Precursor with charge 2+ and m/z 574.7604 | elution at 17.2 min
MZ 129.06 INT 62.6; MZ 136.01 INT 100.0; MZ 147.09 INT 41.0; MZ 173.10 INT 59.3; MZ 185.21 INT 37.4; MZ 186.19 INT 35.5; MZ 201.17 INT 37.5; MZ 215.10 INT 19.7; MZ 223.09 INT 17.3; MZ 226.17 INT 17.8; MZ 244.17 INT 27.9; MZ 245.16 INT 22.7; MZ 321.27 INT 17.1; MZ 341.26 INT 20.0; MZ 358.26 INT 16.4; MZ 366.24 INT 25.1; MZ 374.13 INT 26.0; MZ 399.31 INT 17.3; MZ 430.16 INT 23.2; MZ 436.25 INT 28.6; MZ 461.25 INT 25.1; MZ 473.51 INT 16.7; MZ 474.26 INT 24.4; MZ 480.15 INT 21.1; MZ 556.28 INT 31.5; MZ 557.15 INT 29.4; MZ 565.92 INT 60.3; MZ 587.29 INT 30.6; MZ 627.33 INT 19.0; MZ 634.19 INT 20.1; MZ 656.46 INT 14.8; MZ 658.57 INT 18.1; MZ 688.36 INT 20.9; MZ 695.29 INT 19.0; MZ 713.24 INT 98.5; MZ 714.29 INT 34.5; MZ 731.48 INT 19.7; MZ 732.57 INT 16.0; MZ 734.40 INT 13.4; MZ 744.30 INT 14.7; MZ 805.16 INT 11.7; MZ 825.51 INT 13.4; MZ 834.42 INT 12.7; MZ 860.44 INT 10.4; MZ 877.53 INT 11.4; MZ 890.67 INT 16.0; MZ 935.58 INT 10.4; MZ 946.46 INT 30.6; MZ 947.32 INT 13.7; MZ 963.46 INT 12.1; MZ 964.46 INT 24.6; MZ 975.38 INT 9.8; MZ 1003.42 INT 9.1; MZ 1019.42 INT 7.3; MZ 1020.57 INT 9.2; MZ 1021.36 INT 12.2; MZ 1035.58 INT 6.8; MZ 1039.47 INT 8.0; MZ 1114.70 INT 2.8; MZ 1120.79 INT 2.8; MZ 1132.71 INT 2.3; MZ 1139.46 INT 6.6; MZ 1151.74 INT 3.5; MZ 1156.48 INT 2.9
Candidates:
1) QGSYGGYFNR (confidence 0.99)
Modified residues: none; Molecular formula: C51H69N15O16; Monoisotopic mass: 1147.5047 Da; Precursor mass error: +1.4 ppm; Matched intensity: 25%; Backbone bonds with an ion: 4 of 9; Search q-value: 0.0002
Assignments: 656.46 -> y5, 963.46 -> y8, 1020.57 -> y9, 860.44 -> b8, 1003.42 -> y9-17, 695.29 -> b7-18, 436.25 -> y3 or b4, 713.24 -> y6 or b7, 565.92 -> p-18(2+), 136.01 -> Imm-Y

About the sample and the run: Species of origin: Xenopus laevis. The proteins were cleaved with trypsin. Instrument used: Orbitrap Fusion. Fragmentation used: HCD. Fragment tolerance: 0.5 m/z.